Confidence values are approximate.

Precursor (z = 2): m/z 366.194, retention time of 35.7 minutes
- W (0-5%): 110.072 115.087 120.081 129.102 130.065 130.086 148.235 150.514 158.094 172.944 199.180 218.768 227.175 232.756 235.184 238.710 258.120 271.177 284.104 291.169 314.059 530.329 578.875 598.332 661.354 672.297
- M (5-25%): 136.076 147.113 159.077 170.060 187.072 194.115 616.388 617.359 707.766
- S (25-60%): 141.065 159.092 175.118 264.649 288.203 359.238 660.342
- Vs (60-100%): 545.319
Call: ADWALR [99%]
Calculated monoisotopic mass: 730.3762 Da; Bond coverage: 5 of 5; Measured neutral mass: 730.373 Da; Order taken from the database: none
Peak annotations:
m/z 175.12: y1
m/z 288.20: y2
m/z 359.24: y3
m/z 545.32: y4
m/z 660.34: y5
m/z 187.07: b2
m/z 158.09: y1-NH3
m/z 271.18: y2-NH3
m/z 264.65: y4-NH3^2+
m/z 159.08: a2
m/z 159.09: immonium W

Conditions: The sample derives from Homo sapiens. Digested with trypsin. Fragmentation by HCD.